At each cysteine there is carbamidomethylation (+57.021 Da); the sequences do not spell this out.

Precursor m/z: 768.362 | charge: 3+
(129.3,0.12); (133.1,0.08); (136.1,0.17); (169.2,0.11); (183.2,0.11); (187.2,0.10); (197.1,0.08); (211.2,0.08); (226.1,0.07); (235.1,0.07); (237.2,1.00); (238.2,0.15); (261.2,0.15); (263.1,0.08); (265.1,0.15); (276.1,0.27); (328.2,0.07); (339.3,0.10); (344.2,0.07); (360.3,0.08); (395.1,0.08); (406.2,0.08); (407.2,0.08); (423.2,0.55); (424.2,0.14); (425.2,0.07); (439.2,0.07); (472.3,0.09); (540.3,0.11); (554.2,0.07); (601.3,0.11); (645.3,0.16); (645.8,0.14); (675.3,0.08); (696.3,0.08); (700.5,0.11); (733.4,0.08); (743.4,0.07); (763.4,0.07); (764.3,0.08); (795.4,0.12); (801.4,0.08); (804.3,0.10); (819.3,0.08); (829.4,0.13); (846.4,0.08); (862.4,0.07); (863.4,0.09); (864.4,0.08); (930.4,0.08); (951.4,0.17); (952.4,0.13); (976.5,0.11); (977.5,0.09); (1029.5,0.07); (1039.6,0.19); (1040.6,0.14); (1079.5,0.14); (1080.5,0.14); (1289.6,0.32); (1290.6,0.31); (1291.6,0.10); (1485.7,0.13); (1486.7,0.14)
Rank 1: TYCDFMPVPIKFEGEEVNK [99%]
Molecular formula: C104H155N23O32S2
Taxon: Trichodesmium erythraeum
What each peak is: a2 = 237.2; y11 = 1289.6; y11+i = 1290.6; y8 = 951.4; immonium Y = 136.1; y11^2 = 645.3; y2 = 261.2; b2 = 265.1; y9 = 1079.5; y13+i = 1486.7; y13 = 1485.7; y8+i = 952.4; y5-NH3 = 601.3; y9^2 or b4 = 540.3; y7 = 804.3; y4-NH3 = 472.3; y6 = 675.3; b2^2 = 133.1; y3 = 360.3; b3-H2O = 407.2; y13^2 = 743.4; b5^2 = 344.2

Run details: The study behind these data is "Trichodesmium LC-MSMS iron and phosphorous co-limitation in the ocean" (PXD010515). In terms of species, the sample is from Trichodesmium erythraeum IMS101. Recorded for this sample: strain: IMS101. Digested with trypsin. These spectra were measured on Orbitrap Fusion. The fragment scans are low resolution (about ±0.5 m/z).